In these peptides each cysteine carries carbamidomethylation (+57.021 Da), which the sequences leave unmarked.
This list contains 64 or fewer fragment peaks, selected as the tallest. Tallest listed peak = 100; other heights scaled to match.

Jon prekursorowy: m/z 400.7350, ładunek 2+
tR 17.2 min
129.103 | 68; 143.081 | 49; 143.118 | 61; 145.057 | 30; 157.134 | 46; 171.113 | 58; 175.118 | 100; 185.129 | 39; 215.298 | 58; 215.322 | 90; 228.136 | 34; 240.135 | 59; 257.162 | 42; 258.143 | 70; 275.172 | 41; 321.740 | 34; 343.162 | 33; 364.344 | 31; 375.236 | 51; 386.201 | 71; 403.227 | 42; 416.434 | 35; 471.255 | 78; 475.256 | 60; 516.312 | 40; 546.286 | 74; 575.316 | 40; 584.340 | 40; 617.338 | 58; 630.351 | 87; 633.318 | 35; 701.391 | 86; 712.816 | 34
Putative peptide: VANLVER
Estimated probability: 0.99
Modifications: none
Elemental formula: C34H61N11O11
Calculated monoisotopic mass: 799.4552 Da
Precursor mass error: +0.3 ppm
Explained intensity: 33%
Cleavages seen: 5 of 6
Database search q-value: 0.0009
From protein: Alanine--tRNA ligase (alaS, P9WFW7)
Protein positions: 753-759
Species: Mycobacterium tuberculosis
Residues whose order the peaks leave open: V5-E6
Identified fragments: 143.118 a2+, 171.113 b2+, 175.118 y1+, 257.162 a3+, 386.201 y3-NH3+, 403.227 y3+, 516.312 y4+, 630.351 y5+, 701.391 y6+

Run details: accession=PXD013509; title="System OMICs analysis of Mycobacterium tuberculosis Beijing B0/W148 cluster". organism=Mycobacterium tuberculosis. The sample: material: cells; medium: Middlebrook 7H9 with OADC; extract: whole-cell lysate, in-gel trypsin digest. Digestion enzyme: trypsin. Tandem mass spectra were obtained on Q Exactive.